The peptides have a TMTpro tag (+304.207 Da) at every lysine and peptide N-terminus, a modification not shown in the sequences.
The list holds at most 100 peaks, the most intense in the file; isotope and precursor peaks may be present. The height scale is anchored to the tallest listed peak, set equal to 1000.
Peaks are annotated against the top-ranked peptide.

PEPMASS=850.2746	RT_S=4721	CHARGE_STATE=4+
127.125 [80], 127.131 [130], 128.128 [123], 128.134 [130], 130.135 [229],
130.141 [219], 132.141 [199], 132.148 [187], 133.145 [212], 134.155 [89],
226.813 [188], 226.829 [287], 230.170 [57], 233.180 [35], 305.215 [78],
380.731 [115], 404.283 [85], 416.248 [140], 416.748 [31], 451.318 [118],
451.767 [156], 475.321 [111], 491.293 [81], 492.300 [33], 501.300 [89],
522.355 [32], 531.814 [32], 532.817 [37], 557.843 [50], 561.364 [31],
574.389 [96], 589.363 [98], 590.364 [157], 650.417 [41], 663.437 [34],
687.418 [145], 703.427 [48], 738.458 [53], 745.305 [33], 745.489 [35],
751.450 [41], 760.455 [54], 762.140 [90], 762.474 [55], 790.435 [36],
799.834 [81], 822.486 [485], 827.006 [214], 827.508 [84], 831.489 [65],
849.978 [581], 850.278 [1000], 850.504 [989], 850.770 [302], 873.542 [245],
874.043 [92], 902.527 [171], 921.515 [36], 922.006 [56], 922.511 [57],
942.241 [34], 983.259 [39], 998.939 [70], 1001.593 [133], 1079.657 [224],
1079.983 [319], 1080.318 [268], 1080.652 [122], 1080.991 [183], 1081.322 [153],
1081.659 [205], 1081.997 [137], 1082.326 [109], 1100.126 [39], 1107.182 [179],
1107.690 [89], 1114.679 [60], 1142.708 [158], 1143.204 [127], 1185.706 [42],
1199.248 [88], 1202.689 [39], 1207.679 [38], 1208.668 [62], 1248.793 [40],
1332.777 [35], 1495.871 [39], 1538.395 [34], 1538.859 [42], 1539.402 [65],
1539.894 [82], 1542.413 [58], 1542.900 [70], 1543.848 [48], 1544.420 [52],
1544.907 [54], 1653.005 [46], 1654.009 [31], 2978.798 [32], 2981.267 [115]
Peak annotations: 127.125 [reporter], 127.131 [reporter], 128.128 [reporter], 128.134 [reporter], 130.135 [reporter], 130.141 [reporter], 132.141 [reporter], 132.148 [reporter], 133.145 [reporter], 134.155 [reporter], 305.215 [whole tag], 404.283 [b1], 451.318 [y1], 475.321 [b2], 561.364 [int(GAK)], 574.389 [b3], 663.437 [y6(2+)], 703.427 [b4], 738.458 [y12(3+)], 760.455 [b5], 762.140 [y13(3+)], 762.474 [y13(3+)+i], 799.834 [y14(3+)], 827.006 [y9(2+)], 827.508 [y9(2+)+i], 831.489 [b6], 850.278 [prec(4+)], 873.542 [b13(2+)], 874.043 [b13(2+)+i], 902.527 [b7], 942.241 [y19(3+)], 983.259 [b21(3+)], 998.939 [y21(3+)], 1001.593 [b8], 1107.182 [y12(2+)], 1107.690 [y12(2+)+i], 1114.679 [b9], 1142.708 [y13(2+)], 1143.204 [y13(2+)+i], 1185.706 [b10], 1199.248 [y14(2+)], 1248.793 [y15(2+)], 1653.005 [y9], 1654.009 [y9+i]
Candidates, best first:
  VAVEGAAVIAGAKPTEIESLKK [99%]
Mods: only the fixed ones
Theoretical neutral mass: 3397.0702 Da
Error: -0.3 ppm
Intensity explained: 44%
Bond coverage: 13 of 21
Source protein: Geranyltranstransferase (yqiD, Q6MR95)
Residues: 194-215
Measured neutral mass: 3397.069 Da
Residues whose order the peaks leave open: G11-K13, P14-E16, I17-K21

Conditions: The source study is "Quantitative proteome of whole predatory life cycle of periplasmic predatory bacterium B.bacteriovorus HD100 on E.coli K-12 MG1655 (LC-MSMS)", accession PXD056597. The sample is from Bdellovibrio bacteriovorus HD100. Experimental condition: strain: HD100 and K-12 MG1655; material: cell pellet; genotype: wild type; medium: Ca/HEPES buffer. Peptides were produced with trypsin as the protease. MS/MS acquired on Orbitrap Fusion Lumos.